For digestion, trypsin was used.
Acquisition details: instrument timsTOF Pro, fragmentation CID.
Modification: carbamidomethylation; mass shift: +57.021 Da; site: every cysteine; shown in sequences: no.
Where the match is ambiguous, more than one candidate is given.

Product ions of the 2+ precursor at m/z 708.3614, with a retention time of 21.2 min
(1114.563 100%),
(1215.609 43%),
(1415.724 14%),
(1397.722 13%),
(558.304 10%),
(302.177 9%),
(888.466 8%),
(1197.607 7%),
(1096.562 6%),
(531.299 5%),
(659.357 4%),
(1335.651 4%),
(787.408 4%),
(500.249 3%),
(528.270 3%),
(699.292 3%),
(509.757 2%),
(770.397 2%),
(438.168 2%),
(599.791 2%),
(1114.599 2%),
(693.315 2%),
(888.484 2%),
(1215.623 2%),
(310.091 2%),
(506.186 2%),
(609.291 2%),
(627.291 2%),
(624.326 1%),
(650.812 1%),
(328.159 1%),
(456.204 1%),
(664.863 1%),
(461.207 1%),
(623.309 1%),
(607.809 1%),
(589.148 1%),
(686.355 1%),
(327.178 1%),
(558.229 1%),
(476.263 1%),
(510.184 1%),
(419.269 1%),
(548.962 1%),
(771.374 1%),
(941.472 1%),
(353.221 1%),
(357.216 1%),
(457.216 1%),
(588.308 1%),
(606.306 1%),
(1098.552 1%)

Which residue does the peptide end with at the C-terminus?
Arginine, i.e. R.

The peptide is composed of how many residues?
The peptide has 12 residues.

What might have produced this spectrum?
  SITPETQQDQIR, probability 99%

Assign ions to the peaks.
  531.299 y4
  659.357 y5
  787.408 y6
  888.466 y7
  1114.563 y9
  1215.609 y10
  664.863 y11²⁺
  302.177 b3
  528.270 b5
  770.397 y6-NH3
  500.249 y8-H2O²⁺
  1096.562 y9-H2O
  1197.607 y10-H2O
  599.791 y10-NH3²⁺
  1415.724 precursor

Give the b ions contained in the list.
b3 and b5.

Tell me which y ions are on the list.
y4, y5, y6, y7, y9, y10 and y11.